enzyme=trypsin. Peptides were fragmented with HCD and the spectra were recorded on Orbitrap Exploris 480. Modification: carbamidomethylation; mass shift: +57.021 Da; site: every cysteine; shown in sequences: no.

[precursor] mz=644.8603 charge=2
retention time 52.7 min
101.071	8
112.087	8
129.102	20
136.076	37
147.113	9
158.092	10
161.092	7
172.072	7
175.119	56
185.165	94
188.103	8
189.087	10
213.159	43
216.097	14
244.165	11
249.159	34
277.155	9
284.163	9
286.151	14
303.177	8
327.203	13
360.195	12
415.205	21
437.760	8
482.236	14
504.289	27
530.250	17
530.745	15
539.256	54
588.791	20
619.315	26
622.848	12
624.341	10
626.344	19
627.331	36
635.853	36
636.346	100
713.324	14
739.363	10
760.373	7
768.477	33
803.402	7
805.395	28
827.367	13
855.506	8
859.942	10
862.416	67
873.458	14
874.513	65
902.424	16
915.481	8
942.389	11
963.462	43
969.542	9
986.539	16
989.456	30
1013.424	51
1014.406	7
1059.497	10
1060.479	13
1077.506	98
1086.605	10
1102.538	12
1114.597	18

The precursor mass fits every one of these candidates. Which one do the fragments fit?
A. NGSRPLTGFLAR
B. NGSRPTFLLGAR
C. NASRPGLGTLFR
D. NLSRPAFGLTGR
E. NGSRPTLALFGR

B (NGSRPTFLLGAR).

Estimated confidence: very high
Explained peaks: 636.346: precursor-NH3^2; 874.513: y8; 175.119: y1; 635.853: precursor-H2O^2; 415.205: b4; 1114.597: b11; 986.539: b9; 873.458: b8; 286.151: y3-NH3; 1086.605: a11; 158.092: y1-NH3; 303.177: y3; 437.760: y8^2; 112.087: R-NH3 immonium; 172.072: b2; 760.373: b7
Probably mixed in: STLSYDYVNTK [z=2] - 147.113: y1; 189.087: b2; 739.363: y6; 902.424: y7; 989.456: y8; 1102.538: y9